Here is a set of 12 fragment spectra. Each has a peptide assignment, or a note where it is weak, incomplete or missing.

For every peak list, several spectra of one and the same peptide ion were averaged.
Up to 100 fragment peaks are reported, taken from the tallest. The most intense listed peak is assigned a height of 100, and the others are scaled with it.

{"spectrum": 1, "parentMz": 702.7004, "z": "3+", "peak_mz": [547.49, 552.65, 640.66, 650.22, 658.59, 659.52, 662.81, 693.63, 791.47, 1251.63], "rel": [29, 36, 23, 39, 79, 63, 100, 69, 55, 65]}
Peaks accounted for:
552.65 → b8-H2O 2+
658.59 → y5 or y11 2+
Matches: {"[iTRAQ8plex]-DGTLVTDDEPTLEQLR": "60%"}

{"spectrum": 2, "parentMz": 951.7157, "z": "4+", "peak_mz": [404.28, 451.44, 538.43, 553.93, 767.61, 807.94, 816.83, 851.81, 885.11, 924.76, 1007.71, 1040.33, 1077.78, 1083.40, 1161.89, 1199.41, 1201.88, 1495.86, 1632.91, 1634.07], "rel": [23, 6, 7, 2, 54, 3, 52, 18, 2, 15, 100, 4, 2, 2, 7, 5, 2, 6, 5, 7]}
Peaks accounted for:
451.44 → y1 +K[iTRAQ8plex]
538.43 → y2 +S
1007.71 → y16 2+
767.61 → b12 2+
1632.91 → b13 +V
816.83 → b13 2+
924.76 → b16 2+ +SAG
1634.07 → b29 2+
1077.78 → y18-H2O 2+
851.81 → b14-H2O 2+
Matches: {"[iTRAQ8plex]-EVEDSELADVAAVSAGNNDEIGNMIAEAM[Oxidation]SK[iTRAQ8plex]": "40%", "[iTRAQ8plex]-EVEDSELADVAAVSAGNNDEIGNM[Oxidation]IAEAMSK[iTRAQ8plex]": "20%"}

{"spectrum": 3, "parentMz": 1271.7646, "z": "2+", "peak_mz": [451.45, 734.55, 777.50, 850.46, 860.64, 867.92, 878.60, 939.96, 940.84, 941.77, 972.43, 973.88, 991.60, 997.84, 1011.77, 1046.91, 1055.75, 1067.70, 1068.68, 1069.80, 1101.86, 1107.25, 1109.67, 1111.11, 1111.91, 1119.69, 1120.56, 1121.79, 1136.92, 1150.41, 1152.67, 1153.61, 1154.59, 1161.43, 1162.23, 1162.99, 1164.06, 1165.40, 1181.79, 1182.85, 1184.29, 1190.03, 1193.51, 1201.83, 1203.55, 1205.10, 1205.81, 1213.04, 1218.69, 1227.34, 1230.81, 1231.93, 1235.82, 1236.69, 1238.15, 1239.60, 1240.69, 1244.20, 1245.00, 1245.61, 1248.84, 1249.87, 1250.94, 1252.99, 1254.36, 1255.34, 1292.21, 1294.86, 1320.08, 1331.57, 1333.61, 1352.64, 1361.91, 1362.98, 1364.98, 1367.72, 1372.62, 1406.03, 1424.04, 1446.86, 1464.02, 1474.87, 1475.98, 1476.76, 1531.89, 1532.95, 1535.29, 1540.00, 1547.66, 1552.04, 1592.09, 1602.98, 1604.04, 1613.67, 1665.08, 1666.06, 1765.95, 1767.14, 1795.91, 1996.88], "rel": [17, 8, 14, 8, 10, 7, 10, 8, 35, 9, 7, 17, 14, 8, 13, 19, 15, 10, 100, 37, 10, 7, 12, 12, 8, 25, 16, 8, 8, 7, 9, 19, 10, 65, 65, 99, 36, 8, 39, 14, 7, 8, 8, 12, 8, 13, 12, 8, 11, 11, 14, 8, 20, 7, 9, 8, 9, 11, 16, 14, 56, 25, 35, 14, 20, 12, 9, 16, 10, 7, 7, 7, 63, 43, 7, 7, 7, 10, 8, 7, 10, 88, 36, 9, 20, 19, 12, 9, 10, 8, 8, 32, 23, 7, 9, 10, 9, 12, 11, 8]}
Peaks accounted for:
451.45 → y1 +K[iTRAQ8plex]
940.84 → y3 +GK[iTRAQ8plex]
1011.77 → y4 +A
1068.68 → y5 +G
1181.79 → y6 +I
1294.86 → y7 +I
1424.04 → y8 +E
1552.04 → y9 +Q
1665.08 → y10 +L
1765.95 → y11 +T
777.50 → b4
878.60 → b5 +T
991.60 → b6 +L
1119.69 → b7 +Q
1248.84 → b8 +E
1361.91 → b9 +I
1474.87 → b10 +I
1531.89 → b11 +G
1602.98 → b12 +A
1406.03 → y8-H2O
860.64 → b5-H2O
1230.81 → b8-H2O
850.46 → a5
1446.86 → a10
941.77 → y3 isotope
1069.80 → y5 isotope
1120.56 → b7 isotope
1182.85 → y6 isotope
1231.93 → b8-H2O isotope
1249.87 → b8 isotope
1362.98 → b9 isotope
1475.98 → b10 isotope
1532.95 → b11 isotope
1604.04 → b12 isotope
1666.06 → y10 isotope
1767.14 → y11 isotope
Matches: {"[iTRAQ8plex]-ELTETLQEIIGAGK[iTRAQ8plex]K[iTRAQ8plex]": "99%"}
Theoretical neutral mass: 2541.5146 Da
Bond coverage: 10 of 14
From protein: ATP synthase subunit O, mitochondrial (At5g13450, Q96251)
Position in protein: 176-190

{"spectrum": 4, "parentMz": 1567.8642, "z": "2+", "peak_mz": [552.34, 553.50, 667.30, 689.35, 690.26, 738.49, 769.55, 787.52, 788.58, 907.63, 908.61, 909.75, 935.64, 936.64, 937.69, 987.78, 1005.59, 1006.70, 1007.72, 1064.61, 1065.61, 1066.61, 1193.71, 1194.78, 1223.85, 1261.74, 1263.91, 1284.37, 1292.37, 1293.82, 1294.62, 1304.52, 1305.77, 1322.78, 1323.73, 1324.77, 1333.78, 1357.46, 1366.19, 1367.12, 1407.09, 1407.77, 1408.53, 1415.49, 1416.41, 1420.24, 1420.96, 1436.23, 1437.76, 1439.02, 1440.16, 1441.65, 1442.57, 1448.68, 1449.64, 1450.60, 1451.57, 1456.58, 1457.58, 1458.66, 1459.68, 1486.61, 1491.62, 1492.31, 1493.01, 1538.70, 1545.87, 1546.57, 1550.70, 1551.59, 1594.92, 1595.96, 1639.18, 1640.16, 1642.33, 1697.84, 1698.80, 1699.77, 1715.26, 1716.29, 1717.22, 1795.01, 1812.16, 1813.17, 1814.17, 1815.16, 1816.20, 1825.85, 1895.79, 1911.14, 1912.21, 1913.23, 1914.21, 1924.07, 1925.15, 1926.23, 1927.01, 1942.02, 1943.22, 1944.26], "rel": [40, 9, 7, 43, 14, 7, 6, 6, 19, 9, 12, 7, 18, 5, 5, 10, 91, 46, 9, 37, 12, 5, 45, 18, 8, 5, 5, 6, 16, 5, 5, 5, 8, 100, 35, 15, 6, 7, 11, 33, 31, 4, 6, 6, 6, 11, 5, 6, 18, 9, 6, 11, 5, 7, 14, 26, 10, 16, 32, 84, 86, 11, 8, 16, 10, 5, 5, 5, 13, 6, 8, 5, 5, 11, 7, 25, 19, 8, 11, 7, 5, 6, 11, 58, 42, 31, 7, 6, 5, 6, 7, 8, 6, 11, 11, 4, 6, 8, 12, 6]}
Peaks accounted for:
552.34 → y2 +TK[iTRAQ8plex]
667.30 → y3 +D
738.49 → y4 +A
908.61 → y6 +GL
1005.59 → y7 +P
1437.76 → y8 +K[iTRAQ8plex]
1813.17 → y11 +PFM
1942.02 → y12 +E
1223.85 → y16 2+
1366.19 → y19 2+ +GLD
689.35 → b4
788.58 → b5 +V
935.64 → b6 +F
1064.61 → b7 +E
1193.71 → b8 +E
1322.78 → b9 +E
1697.84 → b12 +PFM
1292.37 → b18 2+
1420.96 → y8-NH3
1795.01 → y11-H2O
1924.07 → y12-H2O
907.63 → a6
553.50 → y2 isotope
690.26 → b4 isotope
909.75 → y6 isotope
936.64 → b6 isotope
1006.70 → y7 isotope
1065.61 → b7 isotope
1194.78 → b8 isotope
1323.73 → b9 isotope
1698.80 → b12 isotope
1814.17 → y11 isotope
1925.15 → y12-H2O isotope
1943.22 → y12 isotope
Matches: {"[iTRAQ8plex]-VGLDVFEEEPFMK[iTRAQ8plex]PGLADTK[iTRAQ8plex]": "99%"}
Theoretical neutral mass: 3133.7138 Da
Bond coverage: 13 of 19
From protein: Glycerate dehydrogenase HPR, peroxisomal (HPR, Q9C9W5)
Position in protein: 294-313

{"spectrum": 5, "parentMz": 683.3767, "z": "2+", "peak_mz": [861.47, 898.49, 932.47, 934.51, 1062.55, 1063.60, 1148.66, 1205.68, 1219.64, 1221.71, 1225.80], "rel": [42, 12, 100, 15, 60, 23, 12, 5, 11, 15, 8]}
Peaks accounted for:
861.47 → y7
932.47 → y8 +A
Matches: {"[iTRAQ8plex]-EAILVNC[Carbamidomethyl]SR": "90%"}
Theoretical neutral mass: 1364.7389 Da
Bond coverage: 2 of 8
From protein: Glycerate dehydrogenase HPR, peroxisomal (HPR, Q9C9W5)
Position in protein: 265-273

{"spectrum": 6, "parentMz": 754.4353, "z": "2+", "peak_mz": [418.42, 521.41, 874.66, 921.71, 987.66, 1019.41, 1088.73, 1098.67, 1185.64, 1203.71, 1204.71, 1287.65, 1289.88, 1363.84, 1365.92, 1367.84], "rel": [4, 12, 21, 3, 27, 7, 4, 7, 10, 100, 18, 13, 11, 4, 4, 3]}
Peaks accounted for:
874.66 → y8
987.66 → y9 +I
521.41 → b2 +[iTRAQ8plex]-SE
921.71 → b6
1098.67 → y10-H2O
1203.71 → b9-NH3
1204.71 → b9-NH3 isotope
Matches: {"[iTRAQ8plex]-SEIESAVSLLR": "90%"}
Theoretical neutral mass: 1506.8560 Da
Bond coverage: 3 of 10
From protein: 2-hydroxyacyl-CoA lyase (HACL, Q9LF46)
Position in protein: 204-214

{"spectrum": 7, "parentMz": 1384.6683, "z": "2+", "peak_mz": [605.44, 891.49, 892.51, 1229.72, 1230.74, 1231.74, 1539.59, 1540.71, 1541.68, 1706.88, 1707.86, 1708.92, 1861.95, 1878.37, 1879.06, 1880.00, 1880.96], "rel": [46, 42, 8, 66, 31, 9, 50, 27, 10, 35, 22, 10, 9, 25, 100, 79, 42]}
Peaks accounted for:
1229.72 → y7
1706.88 → y11
1879.06 → y13 +GD
605.44 → b4
1539.59 → b13
1861.95 → y13-NH3
1230.74 → y7 isotope
1540.71 → b13 isotope
1707.86 → y11 isotope
1880.00 → y13 isotope
Matches: {"[iTRAQ8plex]-GGADLGN[Deamidated]GDTTC[Carbamidomethyl]DSYTLWQK[iTRAQ8plex]": "60%"}

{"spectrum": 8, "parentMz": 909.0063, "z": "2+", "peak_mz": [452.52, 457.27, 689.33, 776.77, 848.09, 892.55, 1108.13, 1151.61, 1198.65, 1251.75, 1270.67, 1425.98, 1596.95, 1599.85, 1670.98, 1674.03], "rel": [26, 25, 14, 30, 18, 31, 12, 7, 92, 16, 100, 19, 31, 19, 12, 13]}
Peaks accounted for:
1425.98 → y10
1198.65 → b8
1251.75 → b9-H2O
Matches: {"[iTRAQ8plex]-SFSTEGWVAPK[iTRAQ8plex]": "90%"}
Theoretical neutral mass: 1815.9981 Da
Bond coverage: 2 of 10
From protein: 3-oxoacyl-[acyl-carrier-protein] synthase II, chloroplastic (KAS2, Q9C9P4)
Position in protein: 182-192

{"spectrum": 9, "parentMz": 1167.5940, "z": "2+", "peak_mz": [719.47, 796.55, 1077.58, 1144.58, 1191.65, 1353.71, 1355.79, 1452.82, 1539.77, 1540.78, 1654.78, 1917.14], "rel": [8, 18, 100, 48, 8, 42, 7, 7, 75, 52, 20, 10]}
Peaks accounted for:
1077.58 → y9
1353.71 → y11 +YL
1452.82 → y12 +V
1539.77 → y13 +S
1654.78 → y14 +D
1144.58 → b7
1540.78 → y13 isotope
Matches: {"[iTRAQ8plex]-DFIDSVYLPFDIVEDSR": "90%"}
Theoretical neutral mass: 2333.1734 Da
Bond coverage: 6 of 16
From protein: Heat shock 70 kDa protein 17 (HSP70-17, F4JMJ1)
Position in protein: 107-123

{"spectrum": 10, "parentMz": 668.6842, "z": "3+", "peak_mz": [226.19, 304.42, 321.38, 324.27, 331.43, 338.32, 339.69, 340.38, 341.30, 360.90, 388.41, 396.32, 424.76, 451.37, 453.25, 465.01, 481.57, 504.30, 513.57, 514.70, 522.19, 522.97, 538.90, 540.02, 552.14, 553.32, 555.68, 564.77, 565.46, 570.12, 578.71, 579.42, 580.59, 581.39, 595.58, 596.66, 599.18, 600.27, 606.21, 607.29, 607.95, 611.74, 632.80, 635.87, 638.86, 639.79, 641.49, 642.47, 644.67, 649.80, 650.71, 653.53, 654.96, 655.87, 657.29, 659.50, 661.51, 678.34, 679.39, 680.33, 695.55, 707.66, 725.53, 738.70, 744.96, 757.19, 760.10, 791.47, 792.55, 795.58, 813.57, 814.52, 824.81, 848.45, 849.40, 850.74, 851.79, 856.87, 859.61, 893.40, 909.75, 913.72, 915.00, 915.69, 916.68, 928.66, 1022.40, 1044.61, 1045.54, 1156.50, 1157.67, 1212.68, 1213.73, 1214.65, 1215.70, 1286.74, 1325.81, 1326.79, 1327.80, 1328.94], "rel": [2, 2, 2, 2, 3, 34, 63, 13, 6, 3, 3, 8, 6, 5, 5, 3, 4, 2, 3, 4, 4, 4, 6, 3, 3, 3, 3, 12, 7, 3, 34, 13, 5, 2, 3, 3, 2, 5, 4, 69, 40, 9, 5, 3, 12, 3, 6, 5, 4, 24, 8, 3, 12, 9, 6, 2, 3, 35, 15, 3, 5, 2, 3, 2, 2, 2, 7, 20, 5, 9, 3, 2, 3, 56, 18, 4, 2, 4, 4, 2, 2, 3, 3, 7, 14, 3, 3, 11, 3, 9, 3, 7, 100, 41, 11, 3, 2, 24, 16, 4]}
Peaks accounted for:
338.32 → y2 +YR
453.25 → y3 +D
678.34 → y5 +PQ
339.69 → y5 2+
791.47 → y6 +I
396.32 → y6 2+
848.45 → y7 +G
424.76 → y7 2+
538.90 → y9 2+ +DI
813.57 → b4
928.66 → b5 +D
578.71 → b7 2+ +DI
1213.73 → b8 +G
607.29 → b8 2+
1326.79 → b9 +I
795.58 → b4-H2O
654.96 → b9-H2O 2+
679.39 → y5 isotope
792.55 → y6 isotope
849.40 → y7 isotope
1214.65 → b8 isotope
1327.80 → b9 isotope
Matches: {"[iTRAQ8plex]-TFLFDDIGIPQDYR": "99%"}
Theoretical neutral mass: 2003.0307 Da
Bond coverage: 7 of 13
From protein: Catalase-2 (CAT2, P25819)
Position in protein: 187-200

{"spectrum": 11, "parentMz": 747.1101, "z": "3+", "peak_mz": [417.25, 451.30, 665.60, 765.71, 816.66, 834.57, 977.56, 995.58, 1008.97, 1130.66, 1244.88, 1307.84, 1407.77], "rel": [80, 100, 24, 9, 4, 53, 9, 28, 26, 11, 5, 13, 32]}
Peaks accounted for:
451.30 → y1 +K[iTRAQ8plex]
665.60 → y3 +TL
417.25 → y5 2+ +PA
1307.84 → b9
816.66 → y5-NH3
Matches: {"[iTRAQ8plex]-TYLNLPSDVVPATLK[iTRAQ8plex]": "90%"}
Theoretical neutral mass: 2238.3085 Da
Bond coverage: 4 of 14

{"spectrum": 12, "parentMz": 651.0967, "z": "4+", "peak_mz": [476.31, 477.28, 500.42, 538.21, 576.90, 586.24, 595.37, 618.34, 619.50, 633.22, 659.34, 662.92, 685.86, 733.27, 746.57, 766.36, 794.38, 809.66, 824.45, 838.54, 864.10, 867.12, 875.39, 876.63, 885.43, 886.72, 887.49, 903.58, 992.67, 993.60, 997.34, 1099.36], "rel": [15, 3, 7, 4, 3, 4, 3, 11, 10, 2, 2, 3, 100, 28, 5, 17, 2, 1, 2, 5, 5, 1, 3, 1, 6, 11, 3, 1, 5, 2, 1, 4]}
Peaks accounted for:
476.31 → y4
618.34 → y6 +AA
746.57 → y7 +Q
875.39 → y8 +E
838.54 → b5
685.86 → b7 2+ +VK[iTRAQ8plex]
864.10 → b10 2+ +ELD
992.67 → b12 2+ +EQ
1099.36 → b15 2+ +AAA
477.28 → y4 isotope
Matches: {"[iTRAQ8plex]-DTSTEVK[iTRAQ8plex]ELDEQAAAVMR": "90%"}
Theoretical neutral mass: 2600.3577 Da
Bond coverage: 7 of 17

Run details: Species of origin: Arabidopsis thaliana. Ion dissociation was performed by CID. Fragment masses are of low resolution, good to about 0.5 m/z.